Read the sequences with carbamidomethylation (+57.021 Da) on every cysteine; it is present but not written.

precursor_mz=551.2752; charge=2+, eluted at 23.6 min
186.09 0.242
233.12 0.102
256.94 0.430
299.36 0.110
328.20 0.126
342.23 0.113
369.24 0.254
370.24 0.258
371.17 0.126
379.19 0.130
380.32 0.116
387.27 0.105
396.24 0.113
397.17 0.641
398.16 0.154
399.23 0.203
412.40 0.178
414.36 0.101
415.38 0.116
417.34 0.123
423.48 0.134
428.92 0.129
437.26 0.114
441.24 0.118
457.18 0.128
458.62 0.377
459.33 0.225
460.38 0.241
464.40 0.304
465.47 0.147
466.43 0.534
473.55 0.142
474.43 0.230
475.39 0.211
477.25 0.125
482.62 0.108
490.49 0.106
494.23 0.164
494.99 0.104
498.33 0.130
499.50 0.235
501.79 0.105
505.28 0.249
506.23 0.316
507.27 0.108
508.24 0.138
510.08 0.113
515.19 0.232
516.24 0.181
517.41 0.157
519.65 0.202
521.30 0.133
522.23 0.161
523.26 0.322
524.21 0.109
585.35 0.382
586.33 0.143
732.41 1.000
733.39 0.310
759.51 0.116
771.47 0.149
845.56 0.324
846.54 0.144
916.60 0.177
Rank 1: NAAIFSEHGR
Posterior probability: 0.99
Modified residues: none
Monoisotopic mass: 1100.5363 Da
Error: -0.4 ppm
Cleavages seen: 7 of 9
Fragment ions: b2 = 186.09, a4 = 342.23, y3 = 369.24, b4 = 370.24, y7^2 = 423.48, y8^2 = 458.62, b9^2 = 464.40, y4 = 498.33, y5 = 585.35, y6 = 732.41, y7 = 845.56, y7 iso1 = 846.54, y8 = 916.60

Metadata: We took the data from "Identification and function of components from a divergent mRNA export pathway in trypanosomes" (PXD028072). This sample is of Trypanosoma cruzi Dm28c origin. Conditions of this sample: strain: Dm28c; genotype: wild type. The peptides come from proteins digested with trypsin. Spectra from LTQ Orbitrap XL ETD. Expect fragment mass errors of up to 0.5 m/z.